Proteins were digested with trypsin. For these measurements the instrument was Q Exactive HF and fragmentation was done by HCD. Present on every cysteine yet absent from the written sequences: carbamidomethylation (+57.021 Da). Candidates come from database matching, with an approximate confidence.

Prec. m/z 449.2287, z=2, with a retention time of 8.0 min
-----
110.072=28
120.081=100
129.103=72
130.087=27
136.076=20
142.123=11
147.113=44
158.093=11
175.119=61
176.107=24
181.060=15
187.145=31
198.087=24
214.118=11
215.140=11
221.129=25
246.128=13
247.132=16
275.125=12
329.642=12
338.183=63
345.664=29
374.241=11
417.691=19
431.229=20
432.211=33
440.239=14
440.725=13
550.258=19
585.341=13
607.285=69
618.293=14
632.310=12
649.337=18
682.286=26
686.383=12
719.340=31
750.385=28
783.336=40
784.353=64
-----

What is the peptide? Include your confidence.
FTQM[+15.9949]VQK, probability 98%

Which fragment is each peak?
120.081 -> immonium F; 129.103 -> y1-H2O; 130.087 -> y1-NH3; 147.113 -> y1; 221.129 -> a2; 374.241 -> y3; 632.310 -> y5-NH3; 649.337 -> y5; 686.383 -> y6-CH4SO; 750.385 -> y6

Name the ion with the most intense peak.
You are looking at immonium F at m/z 120.081, which corresponds to the immonium ion of phenylalanine.

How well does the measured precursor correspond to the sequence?
The calculated m/z is 449.2286, so the error is +0.3 ppm.

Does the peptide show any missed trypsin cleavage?
There are none.

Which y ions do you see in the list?
y1, y3, y5 and y6.